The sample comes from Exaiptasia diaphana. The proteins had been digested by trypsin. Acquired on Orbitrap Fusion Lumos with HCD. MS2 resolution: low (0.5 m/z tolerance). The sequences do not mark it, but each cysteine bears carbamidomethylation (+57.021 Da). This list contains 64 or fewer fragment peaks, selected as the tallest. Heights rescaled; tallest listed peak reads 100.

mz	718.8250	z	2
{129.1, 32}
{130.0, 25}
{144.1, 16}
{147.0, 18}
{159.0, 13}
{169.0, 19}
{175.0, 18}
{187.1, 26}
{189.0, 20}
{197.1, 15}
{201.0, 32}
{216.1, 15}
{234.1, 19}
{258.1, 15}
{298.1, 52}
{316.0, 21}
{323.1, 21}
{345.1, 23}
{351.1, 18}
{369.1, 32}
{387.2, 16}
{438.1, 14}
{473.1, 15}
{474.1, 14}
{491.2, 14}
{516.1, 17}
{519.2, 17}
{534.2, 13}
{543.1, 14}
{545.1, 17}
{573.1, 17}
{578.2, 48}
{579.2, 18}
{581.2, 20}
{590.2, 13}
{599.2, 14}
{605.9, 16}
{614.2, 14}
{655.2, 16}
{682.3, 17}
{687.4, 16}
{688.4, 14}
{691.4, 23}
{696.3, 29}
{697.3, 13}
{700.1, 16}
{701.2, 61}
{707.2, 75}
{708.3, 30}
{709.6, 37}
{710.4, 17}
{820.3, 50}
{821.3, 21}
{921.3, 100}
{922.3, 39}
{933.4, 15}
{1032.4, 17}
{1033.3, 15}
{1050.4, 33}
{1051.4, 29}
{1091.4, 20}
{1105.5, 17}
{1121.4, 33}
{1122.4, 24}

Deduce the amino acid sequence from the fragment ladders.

For precursor m/z 718.8250 and charge 2+: neutral mass 1435.635 Da.

Stepping through the y ions from the C-terminus, beginning from water plus a proton (19.018):
y1 147.0: +128.0 = K/Q
y2 234.1: +87.1 = S
y4 491.2: +257.1 = a gap that could be A + W, or C(+57.02) + P, or E + K/Q, or R + T
y5 578.2: +87.0 = S
y6 707.2: +129.0 = E
y7 820.3: +113.1 = L/I
y8 921.3: +101.0 = T
y9 1050.4: +129.1 = E
y10 1121.4: +71.0 = A
Remaining mass between the last y ion and MH+: 315.2 = a gap that could be E + W

b series, read from the N-terminus, starting from a proton (1.007):
b 187.1: +186.1 = a gap that could be W, or A + D, or E + G, or S + V
b 316.0: +128.9 = E
b 516.1: +200.1 = a gap that could be A + E, or L/I + S, or T + V

So far the sequence reads [186.1 Da]EAETLES[257.1 Da]S(K/Q), with masses in place of the unread parts. L is written for L/I.

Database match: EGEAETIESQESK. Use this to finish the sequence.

186.1 Da is EG, whose residues add up to 186.064.
257.1 Da is QE, whose residues add up to 257.101.
The peptide's calculated mass is 1435.631 Da.

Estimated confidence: 0.99
What each peak is: 129.1 (y(1)-H2O); 147.0 (y(1)); 159.0 (a(2)); 169.0 (b(2)-H2O); 187.1 (b(2)); 234.1 (y(2)); 298.1 (b(3)-H2O); 316.0 (b(3)); 345.1 (y(3)-H2O or y(6)-H2O++); 369.1 (b(4)-H2O); 473.1 (y(4)-H2O); 491.2 (y(4)); 516.1 (b(5)); 578.2 (y(5)); 579.2 (y(5) isotope); 707.2 (y(6)); 708.3 (y(6) isotope); 709.6 (prec-H2O++); 820.3 (y(7)); 821.3 (y(7) isotope); 921.3 (y(8)); 922.3 (y(8) isotope); 1032.4 (y(9)-H2O); 1050.4 (y(9)); 1121.4 (y(10)); 1122.4 (y(10) isotope)